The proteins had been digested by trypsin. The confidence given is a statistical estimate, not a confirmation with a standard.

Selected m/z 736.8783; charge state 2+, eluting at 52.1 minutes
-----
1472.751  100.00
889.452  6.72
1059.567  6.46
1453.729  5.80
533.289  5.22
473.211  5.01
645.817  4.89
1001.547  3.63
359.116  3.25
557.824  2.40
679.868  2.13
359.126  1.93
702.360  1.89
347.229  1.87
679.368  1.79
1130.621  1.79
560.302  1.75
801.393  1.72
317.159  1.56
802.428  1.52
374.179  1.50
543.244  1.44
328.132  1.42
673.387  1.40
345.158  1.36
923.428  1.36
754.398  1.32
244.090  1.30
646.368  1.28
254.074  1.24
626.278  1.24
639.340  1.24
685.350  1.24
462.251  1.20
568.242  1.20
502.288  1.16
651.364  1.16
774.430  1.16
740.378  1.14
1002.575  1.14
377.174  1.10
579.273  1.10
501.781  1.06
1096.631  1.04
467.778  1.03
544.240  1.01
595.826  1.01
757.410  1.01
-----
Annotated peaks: y5 560.302; y6 +L 673.387; y7 +E 802.428; y10²⁺ +LAK 557.824; y13²⁺ +GGE 679.368; b4 359.116; b6 +LA 543.244; y10-H2O 1096.631; precursor 1472.751; y13²⁺ M+1 679.868
Best match: DGGELAKELENLGK, 0.90
Modified residues: none
Formula: C62H105N17O24
Error: -6.6 ppm
Intensity explained: 60%
Cleavages seen: 6 of 13
Neutral mass: 1471.742 Da